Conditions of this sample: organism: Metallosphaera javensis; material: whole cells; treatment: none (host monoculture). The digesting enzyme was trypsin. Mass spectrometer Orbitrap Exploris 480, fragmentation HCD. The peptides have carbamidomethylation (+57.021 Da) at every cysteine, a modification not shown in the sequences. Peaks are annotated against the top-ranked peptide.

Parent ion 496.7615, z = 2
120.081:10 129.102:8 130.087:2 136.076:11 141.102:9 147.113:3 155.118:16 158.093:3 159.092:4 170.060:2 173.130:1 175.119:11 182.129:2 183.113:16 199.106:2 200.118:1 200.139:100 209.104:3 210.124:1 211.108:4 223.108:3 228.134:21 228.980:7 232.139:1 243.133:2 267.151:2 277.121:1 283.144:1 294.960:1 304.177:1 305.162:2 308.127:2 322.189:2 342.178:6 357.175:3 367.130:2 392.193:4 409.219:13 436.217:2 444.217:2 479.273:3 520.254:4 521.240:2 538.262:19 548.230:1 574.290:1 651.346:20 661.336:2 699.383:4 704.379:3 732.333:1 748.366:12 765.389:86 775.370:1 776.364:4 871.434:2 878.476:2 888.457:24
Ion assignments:
y1 175.12
y2 322.19
y3 409.22
y4 538.26
y5 651.35
y6 765.39
y7 878.48
b2 228.13
b3 342.18
y1-NH3 158.09
y2-H2O 304.18
y2-NH3 305.16
y3-NH3 392.19
y4-H2O 520.25
y4-NH3 521.24
y6-NH3 748.37
b2-H2O 210.12
b2-NH3 211.11
a2 200.14
int(IE) 243.13
int(NIE) 357.18
immonium F 120.08
Potential peptides:
1. NINIESFR	very strong
Calculated monoisotopic mass: 991.5087 Da; Mass error: -0.2 ppm; Matched intensity: 69%; Backbone bonds with an ion: 7 of 7; Measured neutral mass: 991.508 Da; Order not shown by the fragments: none